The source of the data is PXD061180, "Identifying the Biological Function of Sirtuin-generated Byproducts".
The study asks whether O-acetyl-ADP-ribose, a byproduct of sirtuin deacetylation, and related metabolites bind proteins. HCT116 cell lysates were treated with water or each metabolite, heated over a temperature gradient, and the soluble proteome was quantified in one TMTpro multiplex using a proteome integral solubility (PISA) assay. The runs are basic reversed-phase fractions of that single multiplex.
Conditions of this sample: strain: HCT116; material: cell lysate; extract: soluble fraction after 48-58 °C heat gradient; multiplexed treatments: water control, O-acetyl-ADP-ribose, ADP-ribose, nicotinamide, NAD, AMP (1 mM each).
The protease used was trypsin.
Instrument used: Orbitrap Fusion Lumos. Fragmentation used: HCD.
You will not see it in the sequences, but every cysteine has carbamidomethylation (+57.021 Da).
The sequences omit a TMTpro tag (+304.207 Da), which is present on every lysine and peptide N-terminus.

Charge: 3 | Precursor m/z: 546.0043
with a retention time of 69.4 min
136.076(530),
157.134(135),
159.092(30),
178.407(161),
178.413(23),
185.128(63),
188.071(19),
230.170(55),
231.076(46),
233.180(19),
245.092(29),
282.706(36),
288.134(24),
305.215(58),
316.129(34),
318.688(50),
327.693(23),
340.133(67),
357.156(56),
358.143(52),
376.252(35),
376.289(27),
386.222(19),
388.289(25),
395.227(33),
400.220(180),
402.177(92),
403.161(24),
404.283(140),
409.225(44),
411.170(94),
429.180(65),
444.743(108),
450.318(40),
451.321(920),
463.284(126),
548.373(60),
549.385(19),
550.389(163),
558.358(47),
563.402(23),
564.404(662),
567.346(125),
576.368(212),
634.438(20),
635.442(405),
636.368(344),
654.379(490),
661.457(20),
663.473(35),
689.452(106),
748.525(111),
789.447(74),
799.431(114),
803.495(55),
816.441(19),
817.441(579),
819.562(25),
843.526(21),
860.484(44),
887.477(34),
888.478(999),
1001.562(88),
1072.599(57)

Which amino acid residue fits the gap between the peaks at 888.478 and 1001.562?
The step is 113.084; leucine or isoleucine (L/I) has residue mass 113.084 and matches it.

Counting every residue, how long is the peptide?
Number of residues: 9.

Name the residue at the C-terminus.
Lysine, written K.

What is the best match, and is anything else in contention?
- VYSYALALK, near certain, 99%

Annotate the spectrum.
888.478 → b5+
451.321 → y1+
564.404 → y2+
817.441 → b4+
136.076 → imm. Y
654.379 → b3+
635.442 → y3+
636.368 → b3-H2O+
404.283 → b1+
157.134 → int(AL-CO)
567.346 → b2+
799.431 → b4-H2O+
748.525 → y4+
1001.562 → b6+
789.447 → a4+
185.128 → int(AL)
305.215 → cleaved tag
1072.599 → b7+
860.484 → a5+
282.706 → y2++
376.289 → a1+
819.562 → y5+

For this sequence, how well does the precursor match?
Error in ppm: +1.1 (calculated m/z 546.0037).

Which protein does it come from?
ADP-sugar pyrophosphatase (NUDT5, Q9UKK9), residues 197 to 205.

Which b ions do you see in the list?
b1, b2, b3, b4, b5, b6 and b7.

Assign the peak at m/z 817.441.
That's b4+ at m/z 817.441, in other words the first 4 residues (VYSY), charge 1+.